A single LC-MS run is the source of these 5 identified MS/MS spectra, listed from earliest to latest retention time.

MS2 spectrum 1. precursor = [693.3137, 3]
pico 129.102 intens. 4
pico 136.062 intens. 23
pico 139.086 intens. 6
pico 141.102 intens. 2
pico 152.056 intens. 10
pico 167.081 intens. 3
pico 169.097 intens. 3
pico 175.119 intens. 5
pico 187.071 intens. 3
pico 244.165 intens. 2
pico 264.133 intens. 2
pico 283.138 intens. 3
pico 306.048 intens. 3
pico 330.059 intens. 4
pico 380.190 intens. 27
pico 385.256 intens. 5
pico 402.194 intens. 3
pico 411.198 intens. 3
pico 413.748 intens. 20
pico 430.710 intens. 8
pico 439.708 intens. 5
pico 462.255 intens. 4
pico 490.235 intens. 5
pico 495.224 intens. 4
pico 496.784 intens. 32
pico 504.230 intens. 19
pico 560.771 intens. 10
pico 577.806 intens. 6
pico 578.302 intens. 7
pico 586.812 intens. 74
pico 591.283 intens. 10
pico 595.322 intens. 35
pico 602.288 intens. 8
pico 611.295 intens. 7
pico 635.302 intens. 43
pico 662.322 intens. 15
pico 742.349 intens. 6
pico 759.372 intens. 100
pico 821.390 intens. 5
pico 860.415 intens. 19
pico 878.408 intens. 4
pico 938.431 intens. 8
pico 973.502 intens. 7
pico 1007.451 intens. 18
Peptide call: S[Phospho]PPREGSQGELTPANSQSR - strong
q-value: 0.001; Protein match: COP9 signalosome complex subunit 1 (GPS1, Q13098)
Fragment matches:
pico 129.102 intens. 4 (?)
pico 136.062 intens. 23 (?)
pico 139.086 intens. 6 (?)
pico 141.102 intens. 2 (int(PA-CO))
pico 152.056 intens. 10 (?)
pico 167.081 intens. 3 (b2-H3PO4)
pico 169.097 intens. 3 (int(PA))
pico 175.119 intens. 5 (y1)
pico 187.071 intens. 3 (int(EG))
pico 244.165 intens. 2 (?)
pico 264.133 intens. 2 (b3-H3PO4)
pico 283.138 intens. 3 (int(PAN))
pico 306.048 intens. 3 (?)
pico 330.059 intens. 4 (?)
pico 380.190 intens. 27 (y7++)
pico 385.256 intens. 5 (?)
pico 402.194 intens. 3 (?)
pico 411.198 intens. 3 (b8-H3PO4++)
pico 413.748 intens. 20 (?)
pico 430.710 intens. 8 (y8++)
pico 439.708 intens. 5 (b9-H3PO4++)
pico 462.255 intens. 4 (?)
pico 490.235 intens. 5 (?)
pico 495.224 intens. 4 (?)
pico 496.784 intens. 32 (?)
pico 504.230 intens. 19 (b10-H3PO4++)
pico 560.771 intens. 10 (b11-H3PO4++)
pico 577.806 intens. 6 (?)
pico 578.302 intens. 7 (?)
pico 586.812 intens. 74 (?)
pico 591.283 intens. 10 (y5)
pico 595.322 intens. 35 (?)
pico 602.288 intens. 8 (?)
pico 611.295 intens. 7 (b12-H3PO4++)
pico 635.302 intens. 43 (?)
pico 662.322 intens. 15 (y6)
pico 742.349 intens. 6 (y7-NH3)
pico 759.372 intens. 100 (y7)
pico 821.390 intens. 5 (b8-H3PO4)
pico 860.415 intens. 19 (y8)
pico 878.408 intens. 4 (b9-H3PO4)
pico 938.431 intens. 8 (?)
pico 973.502 intens. 7 (y9)
pico 1007.451 intens. 18 (b10-H3PO4)

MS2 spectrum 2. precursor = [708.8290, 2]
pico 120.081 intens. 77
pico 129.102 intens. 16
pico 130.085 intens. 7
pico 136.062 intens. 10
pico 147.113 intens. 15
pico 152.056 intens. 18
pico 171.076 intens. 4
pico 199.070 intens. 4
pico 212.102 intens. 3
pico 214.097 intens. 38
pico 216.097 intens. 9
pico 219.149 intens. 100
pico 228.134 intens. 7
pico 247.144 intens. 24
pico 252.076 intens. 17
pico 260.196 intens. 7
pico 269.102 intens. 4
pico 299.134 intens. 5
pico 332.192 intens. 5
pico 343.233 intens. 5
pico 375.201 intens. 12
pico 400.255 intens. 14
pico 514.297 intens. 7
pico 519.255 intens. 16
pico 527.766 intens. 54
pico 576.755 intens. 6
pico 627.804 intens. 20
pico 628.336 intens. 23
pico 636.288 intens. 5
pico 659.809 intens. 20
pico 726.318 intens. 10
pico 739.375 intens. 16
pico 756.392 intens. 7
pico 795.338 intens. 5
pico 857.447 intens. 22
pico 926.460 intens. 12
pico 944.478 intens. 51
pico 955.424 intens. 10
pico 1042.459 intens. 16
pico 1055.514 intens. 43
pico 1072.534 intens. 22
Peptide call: FVQSTQNNGT[Phospho]LK - very strong
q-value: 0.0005; Protein match: Dedicator of cytokinesis protein 10 (DOCK10, Q96BY6)
Fragment matches:
pico 120.081 intens. 77 (immonium F)
pico 129.102 intens. 16 (y1-H2O)
pico 130.085 intens. 7 (y1-NH3)
pico 136.062 intens. 10 (?)
pico 147.113 intens. 15 (y1)
pico 152.056 intens. 18 (?)
pico 171.076 intens. 4 (?)
pico 199.070 intens. 4 (?)
pico 212.102 intens. 3 (?)
pico 214.097 intens. 38 (?)
pico 216.097 intens. 9 (int(QS))
pico 219.149 intens. 100 (a2)
pico 228.134 intens. 7 (int(VQ))
pico 247.144 intens. 24 (b2)
pico 252.076 intens. 17 (?)
pico 260.196 intens. 7 (y2)
pico 269.102 intens. 4 (?)
pico 299.134 intens. 5 (?)
pico 332.192 intens. 5 (?)
pico 343.233 intens. 5 (y3-H3PO4)
pico 375.201 intens. 12 (b3)
pico 400.255 intens. 14 (y4-H3PO4)
pico 514.297 intens. 7 (y5-H3PO4)
pico 519.255 intens. 16 (?)
pico 527.766 intens. 54 (?)
pico 576.755 intens. 6 (y10-H2O++)
pico 627.804 intens. 20 (?)
pico 628.336 intens. 23 (y6-H3PO4)
pico 636.288 intens. 5 (?)
pico 659.809 intens. 20 (?)
pico 726.318 intens. 10 (y6)
pico 739.375 intens. 16 (?)
pico 756.392 intens. 7 (y7-H3PO4)
pico 795.338 intens. 5 (?)
pico 857.447 intens. 22 (y8-H3PO4)
pico 926.460 intens. 12 (?)
pico 944.478 intens. 51 (y9-H3PO4)
pico 955.424 intens. 10 (y8)
pico 1042.459 intens. 16 (y9)
pico 1055.514 intens. 43 (?)
pico 1072.534 intens. 22 (y10-H3PO4)

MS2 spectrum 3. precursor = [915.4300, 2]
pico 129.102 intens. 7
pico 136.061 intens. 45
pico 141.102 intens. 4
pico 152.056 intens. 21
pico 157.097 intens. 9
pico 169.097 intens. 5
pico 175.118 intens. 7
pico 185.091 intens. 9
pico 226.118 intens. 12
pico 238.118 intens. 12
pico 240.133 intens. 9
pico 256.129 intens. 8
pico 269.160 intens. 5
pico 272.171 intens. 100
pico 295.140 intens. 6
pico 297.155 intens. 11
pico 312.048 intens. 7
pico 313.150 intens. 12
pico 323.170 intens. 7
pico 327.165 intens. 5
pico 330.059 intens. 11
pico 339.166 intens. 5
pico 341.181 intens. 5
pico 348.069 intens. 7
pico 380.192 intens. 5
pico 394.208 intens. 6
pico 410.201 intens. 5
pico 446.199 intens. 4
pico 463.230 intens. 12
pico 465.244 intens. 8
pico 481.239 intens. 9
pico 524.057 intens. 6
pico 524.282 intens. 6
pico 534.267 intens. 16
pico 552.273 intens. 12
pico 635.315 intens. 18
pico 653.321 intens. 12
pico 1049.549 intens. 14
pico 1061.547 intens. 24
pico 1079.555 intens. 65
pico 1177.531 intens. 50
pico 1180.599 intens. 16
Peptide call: SPAGPAATPAQAQAAST[Phospho]PR - strong; alternatively SPAGPAATPAQAQAAS[Phospho]TPR - very weak
Same sequence; the site is what is uncertain.
Protein match: Treacle protein (TCOF1, Q13428)
Fragment matches under the best match:
pico 129.102 intens. 7 (?)
pico 136.061 intens. 45 (?)
pico 141.102 intens. 4 (int(PA-CO))
pico 152.056 intens. 21 (?)
pico 157.097 intens. 9 (a2)
pico 169.097 intens. 5 (int(PA))
pico 175.118 intens. 7 (y1)
pico 185.091 intens. 9 (b2)
pico 226.118 intens. 12 (int(PAG))
pico 238.118 intens. 12 (b3-H2O)
pico 240.133 intens. 9 (int(PAA))
pico 256.129 intens. 8 (b3)
pico 269.160 intens. 5 (?)
pico 272.171 intens. 100 (y2)
pico 295.140 intens. 6 (b4-H2O)
pico 297.155 intens. 11 (int(PAQ))
pico 312.048 intens. 7 (?)
pico 313.150 intens. 12 (b4)
pico 323.170 intens. 7 (int(PAGP))
pico 327.165 intens. 5 (?)
pico 330.059 intens. 11 (?)
pico 339.166 intens. 5 (?)
pico 341.181 intens. 5 (int(PAAT))
pico 348.069 intens. 7 (?)
pico 380.192 intens. 5 (?)
pico 394.208 intens. 6 (int(PAGPA))
pico 410.201 intens. 5 (b5)
pico 446.199 intens. 4 (?)
pico 463.230 intens. 12 (b6-H2O)
pico 465.244 intens. 8 (int(PAGPAA))
pico 481.239 intens. 9 (b6)
pico 524.057 intens. 6 (?)
pico 524.282 intens. 6 (a7)
pico 534.267 intens. 16 (b7-H2O)
pico 552.273 intens. 12 (b7)
pico 635.315 intens. 18 (b8-H2O)
pico 653.321 intens. 12 (b8)
pico 1049.549 intens. 14 (?)
pico 1061.547 intens. 24 (?)
pico 1079.555 intens. 65 (y11-H3PO4)
pico 1177.531 intens. 50 (y11)
pico 1180.599 intens. 16 (y12-H3PO4)

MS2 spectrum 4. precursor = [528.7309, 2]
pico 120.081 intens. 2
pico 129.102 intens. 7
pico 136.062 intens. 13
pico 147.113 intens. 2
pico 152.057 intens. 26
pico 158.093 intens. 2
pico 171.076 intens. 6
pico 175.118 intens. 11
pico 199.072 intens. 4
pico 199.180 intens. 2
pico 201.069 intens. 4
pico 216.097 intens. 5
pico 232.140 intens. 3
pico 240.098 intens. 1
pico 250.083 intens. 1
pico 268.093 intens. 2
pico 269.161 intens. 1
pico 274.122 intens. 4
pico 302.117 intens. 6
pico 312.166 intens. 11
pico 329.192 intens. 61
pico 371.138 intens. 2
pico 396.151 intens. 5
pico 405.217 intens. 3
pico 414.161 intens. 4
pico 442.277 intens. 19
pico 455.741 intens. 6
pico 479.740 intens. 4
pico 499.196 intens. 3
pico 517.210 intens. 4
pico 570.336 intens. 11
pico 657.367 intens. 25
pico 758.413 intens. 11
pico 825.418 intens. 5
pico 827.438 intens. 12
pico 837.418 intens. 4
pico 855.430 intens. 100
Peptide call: MS[Phospho]TSQIPGR - very strong
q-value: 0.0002; Protein match: Casein kinase I isoform delta (CSNK1D, P48730)
Fragment matches:
pico 120.081 intens. 2 (?)
pico 129.102 intens. 7 (?)
pico 136.062 intens. 13 (?)
pico 147.113 intens. 2 (?)
pico 152.057 intens. 26 (?)
pico 158.093 intens. 2 (y1-NH3)
pico 171.076 intens. 6 (?)
pico 175.118 intens. 11 (y1)
pico 199.072 intens. 4 (?)
pico 199.180 intens. 2 (?)
pico 201.069 intens. 4 (b2-H3PO4)
pico 216.097 intens. 5 (int(SQ))
pico 232.140 intens. 3 (y2)
pico 240.098 intens. 1 (?)
pico 250.083 intens. 1 (?)
pico 268.093 intens. 2 (?)
pico 269.161 intens. 1 (?)
pico 274.122 intens. 4 (?)
pico 302.117 intens. 6 (b3-H3PO4)
pico 312.166 intens. 11 (y3-NH3)
pico 329.192 intens. 61 (y3)
pico 371.138 intens. 2 (?)
pico 396.151 intens. 5 (?)
pico 405.217 intens. 3 (?)
pico 414.161 intens. 4 (?)
pico 442.277 intens. 19 (y4)
pico 455.741 intens. 6 (?)
pico 479.740 intens. 4 (prec-H3PO4++)
pico 499.196 intens. 3 (?)
pico 517.210 intens. 4 (b5-H3PO4)
pico 570.336 intens. 11 (y5)
pico 657.367 intens. 25 (y6)
pico 758.413 intens. 11 (y7)
pico 825.418 intens. 5 (?)
pico 827.438 intens. 12 (y8-H3PO4)
pico 837.418 intens. 4 (?)
pico 855.430 intens. 100 (?)

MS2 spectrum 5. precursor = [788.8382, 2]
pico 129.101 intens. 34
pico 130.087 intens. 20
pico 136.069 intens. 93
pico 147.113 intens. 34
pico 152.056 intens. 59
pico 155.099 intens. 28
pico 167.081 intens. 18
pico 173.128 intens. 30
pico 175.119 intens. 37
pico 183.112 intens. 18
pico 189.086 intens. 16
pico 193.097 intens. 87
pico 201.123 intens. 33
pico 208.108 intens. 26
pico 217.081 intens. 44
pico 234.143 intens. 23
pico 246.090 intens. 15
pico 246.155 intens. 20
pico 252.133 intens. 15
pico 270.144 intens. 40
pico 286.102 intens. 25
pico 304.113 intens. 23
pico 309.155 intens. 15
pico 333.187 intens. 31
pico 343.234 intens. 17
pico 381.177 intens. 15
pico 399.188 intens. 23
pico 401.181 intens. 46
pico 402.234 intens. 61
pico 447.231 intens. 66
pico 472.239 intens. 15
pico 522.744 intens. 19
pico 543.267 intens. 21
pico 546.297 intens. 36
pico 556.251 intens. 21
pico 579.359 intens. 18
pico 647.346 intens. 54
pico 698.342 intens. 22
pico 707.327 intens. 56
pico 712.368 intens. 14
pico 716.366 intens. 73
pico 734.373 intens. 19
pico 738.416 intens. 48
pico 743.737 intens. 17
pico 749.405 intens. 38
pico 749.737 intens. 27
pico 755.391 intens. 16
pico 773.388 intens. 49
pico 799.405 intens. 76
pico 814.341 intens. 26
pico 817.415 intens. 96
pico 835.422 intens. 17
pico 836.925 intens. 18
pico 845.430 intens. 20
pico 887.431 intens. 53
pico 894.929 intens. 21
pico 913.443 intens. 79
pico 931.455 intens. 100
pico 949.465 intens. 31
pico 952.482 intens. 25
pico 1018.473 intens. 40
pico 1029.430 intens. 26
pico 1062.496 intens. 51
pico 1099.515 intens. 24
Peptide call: LSSEMNTS[Phospho]TVNSAR - strong; alternatively LSSEMNT[Phospho]STVNSAR - very weak
Same sequence; the site is what is uncertain.
Protein match: Lamin-B1 (LMNB1, P20700)
Fragment matches under the best match:
pico 129.101 intens. 34 (?)
pico 130.087 intens. 20 (?)
pico 136.069 intens. 93 (?)
pico 147.113 intens. 34 (?)
pico 152.056 intens. 59 (?)
pico 155.099 intens. 28 (?)
pico 167.081 intens. 18 (?)
pico 173.128 intens. 30 (a2)
pico 175.119 intens. 37 (y1)
pico 183.112 intens. 18 (b2-H2O)
pico 189.086 intens. 16 (?)
pico 193.097 intens. 87 (?)
pico 201.123 intens. 33 (b2)
pico 208.108 intens. 26 (?)
pico 217.081 intens. 44 (?)
pico 234.143 intens. 23 (?)
pico 246.090 intens. 15 (?)
pico 246.155 intens. 20 (y2)
pico 252.133 intens. 15 (?)
pico 270.144 intens. 40 (b3-H2O)
pico 286.102 intens. 25 (int(SSE-H2O))
pico 304.113 intens. 23 (int(SSE))
pico 309.155 intens. 15 (?)
pico 333.187 intens. 31 (y3)
pico 343.234 intens. 17 (?)
pico 381.177 intens. 15 (?)
pico 399.188 intens. 23 (b4-H2O)
pico 401.181 intens. 46 (?)
pico 402.234 intens. 61 (?)
pico 447.231 intens. 66 (y4)
pico 472.239 intens. 15 (?)
pico 522.744 intens. 19 (?)
pico 543.267 intens. 21 (?)
pico 546.297 intens. 36 (y5)
pico 556.251 intens. 21 (?)
pico 579.359 intens. 18 (?)
pico 647.346 intens. 54 (y6)
pico 698.342 intens. 22 (?)
pico 707.327 intens. 56 (?)
pico 712.368 intens. 14 (?)
pico 716.366 intens. 73 (y7-H3PO4)
pico 734.373 intens. 19 (?)
pico 738.416 intens. 48 (?)
pico 743.737 intens. 17 (?)
pico 749.405 intens. 38 (?)
pico 749.737 intens. 27 (?)
pico 755.391 intens. 16 (?)
pico 773.388 intens. 49 (?)
pico 799.405 intens. 76 (?)
pico 814.341 intens. 26 (y7)
pico 817.415 intens. 96 (y8-H3PO4)
pico 835.422 intens. 17 (?)
pico 836.925 intens. 18 (?)
pico 845.430 intens. 20 (?)
pico 887.431 intens. 53 (?)
pico 894.929 intens. 21 (?)
pico 913.443 intens. 79 (?)
pico 931.455 intens. 100 (y9-H3PO4)
pico 949.465 intens. 31 (?)
pico 952.482 intens. 25 (?)
pico 1018.473 intens. 40 (?)
pico 1029.430 intens. 26 (y9)
pico 1062.496 intens. 51 (y10-H3PO4)
pico 1099.515 intens. 24 (?)

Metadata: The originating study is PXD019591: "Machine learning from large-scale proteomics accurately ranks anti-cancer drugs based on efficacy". Organism(s): Homo sapiens. Protease for the digest: trypsin. Which instrument? Q Exactive Plus.